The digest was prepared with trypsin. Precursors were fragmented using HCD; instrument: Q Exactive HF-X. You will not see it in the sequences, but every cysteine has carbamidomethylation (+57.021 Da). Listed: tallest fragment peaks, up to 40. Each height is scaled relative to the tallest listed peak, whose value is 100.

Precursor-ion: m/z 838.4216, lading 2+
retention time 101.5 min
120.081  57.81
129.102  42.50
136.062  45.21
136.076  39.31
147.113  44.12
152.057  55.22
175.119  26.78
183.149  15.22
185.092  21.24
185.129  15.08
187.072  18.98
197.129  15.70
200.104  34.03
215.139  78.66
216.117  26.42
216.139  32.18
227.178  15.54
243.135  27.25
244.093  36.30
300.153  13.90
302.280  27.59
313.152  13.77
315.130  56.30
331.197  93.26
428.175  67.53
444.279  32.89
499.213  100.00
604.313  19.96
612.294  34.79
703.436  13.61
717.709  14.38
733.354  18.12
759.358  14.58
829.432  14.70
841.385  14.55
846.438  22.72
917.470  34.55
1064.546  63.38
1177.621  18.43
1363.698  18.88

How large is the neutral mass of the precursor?
1674.829 Da; that is (m/z − 1.00728) times 2.

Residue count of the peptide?
Residues: 15.

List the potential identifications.
[Acetyl]-AAQDALFALECLPSK
Probability: 0.99

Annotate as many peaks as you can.
immonium F 120.08, y1-H2O 129.10, y1 147.11, b2 185.09, int(AL) 185.13, int(DA) 187.07, int(AQ) 200.10, int(LE-CO) 215.14, int(LE) 243.14, int(QD) 244.09, int(DAL) 300.15, b3 313.15, int(AQD) 315.13, y3 331.20, b4 428.18, y4 444.28, b5 499.21, y5 604.31, b6 612.29, y6 733.35, b7 759.36, prec-H2O 2+ 829.43, y7 846.44, y8 917.47, y9 1064.55, y10 1177.62, y12 1363.70

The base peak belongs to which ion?
The annotation at m/z 499.213 is b5, which stands for the first 5 residues (AAQDA), charge 1+.

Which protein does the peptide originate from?
MSP domain-containing protein (Esi_0038_0066, D8LLY4), residues 2 to 16.

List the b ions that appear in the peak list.
b2, b3, b4, b5, b6 and b7.